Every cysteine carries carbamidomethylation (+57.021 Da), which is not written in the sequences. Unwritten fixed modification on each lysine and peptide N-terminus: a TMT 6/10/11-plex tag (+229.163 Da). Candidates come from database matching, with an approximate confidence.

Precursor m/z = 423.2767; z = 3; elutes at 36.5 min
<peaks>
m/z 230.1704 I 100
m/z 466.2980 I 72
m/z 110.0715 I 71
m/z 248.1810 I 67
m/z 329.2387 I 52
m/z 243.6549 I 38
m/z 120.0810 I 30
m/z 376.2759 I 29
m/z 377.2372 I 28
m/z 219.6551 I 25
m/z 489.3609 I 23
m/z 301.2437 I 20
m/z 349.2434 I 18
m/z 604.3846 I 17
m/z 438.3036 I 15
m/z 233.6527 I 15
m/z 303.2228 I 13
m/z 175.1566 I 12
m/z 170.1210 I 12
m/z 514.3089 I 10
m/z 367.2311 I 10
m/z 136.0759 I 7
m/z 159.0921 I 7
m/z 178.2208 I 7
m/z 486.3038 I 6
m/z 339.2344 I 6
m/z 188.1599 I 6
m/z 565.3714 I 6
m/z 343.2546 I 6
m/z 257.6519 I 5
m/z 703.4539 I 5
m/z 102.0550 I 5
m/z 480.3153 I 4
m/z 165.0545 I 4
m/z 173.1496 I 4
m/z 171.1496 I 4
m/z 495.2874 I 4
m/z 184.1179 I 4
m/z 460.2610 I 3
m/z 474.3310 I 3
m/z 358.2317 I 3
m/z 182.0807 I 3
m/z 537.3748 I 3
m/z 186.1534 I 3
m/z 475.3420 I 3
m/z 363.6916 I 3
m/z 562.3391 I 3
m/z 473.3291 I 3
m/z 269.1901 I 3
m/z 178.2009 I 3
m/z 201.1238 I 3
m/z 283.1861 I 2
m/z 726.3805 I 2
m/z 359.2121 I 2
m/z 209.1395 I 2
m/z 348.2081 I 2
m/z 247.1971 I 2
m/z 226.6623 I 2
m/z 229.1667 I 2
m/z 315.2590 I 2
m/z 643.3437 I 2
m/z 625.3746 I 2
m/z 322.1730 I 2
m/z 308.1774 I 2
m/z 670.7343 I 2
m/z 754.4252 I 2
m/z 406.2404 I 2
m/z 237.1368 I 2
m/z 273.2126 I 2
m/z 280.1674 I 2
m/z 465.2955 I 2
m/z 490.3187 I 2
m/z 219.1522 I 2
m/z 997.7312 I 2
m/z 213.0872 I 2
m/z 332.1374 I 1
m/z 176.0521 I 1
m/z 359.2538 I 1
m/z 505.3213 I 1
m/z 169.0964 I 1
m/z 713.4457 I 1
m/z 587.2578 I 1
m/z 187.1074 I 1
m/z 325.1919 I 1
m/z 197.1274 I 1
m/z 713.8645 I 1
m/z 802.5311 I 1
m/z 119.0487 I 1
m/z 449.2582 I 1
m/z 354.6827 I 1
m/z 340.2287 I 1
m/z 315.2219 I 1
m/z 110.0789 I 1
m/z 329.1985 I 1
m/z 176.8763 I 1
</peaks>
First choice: VHVVDLK
Confidence in the match: 0.99
Alternatives: nothing close
Formula: C53[13C]8H104N12[15N]2O14
Monoisotopic mass: 1266.8066 Da
Backbone bonds with an ion: 6 of 6
Protein match: Ubiquitin carboxyl-terminal hydrolase 47 (Usp47, Q8BY87)
Organism: Mus musculus
Residues the ladder does not order: none
Peak identities: 110.0715 -> imm H, 230.1704 -> tag ion, 233.6527 -> b2++, 283.1861 -> b3++, 301.2437 -> a1, 329.2387 -> b1, 359.2538 -> y1-NH3, 376.2759 -> y1, 438.3036 -> a2, 466.2980 -> b2, 489.3609 -> y2, 537.3748 -> a3, 565.3714 -> b3, 604.3846 -> y3, 703.4539 -> y4, 802.5311 -> y5

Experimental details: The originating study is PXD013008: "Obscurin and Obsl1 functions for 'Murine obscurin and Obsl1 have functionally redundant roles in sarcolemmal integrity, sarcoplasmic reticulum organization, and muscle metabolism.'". Sample origin: Mus musculus. Enzyme: trypsin. Instrument: LTQ Orbitrap Elite (fragmentation by HCD).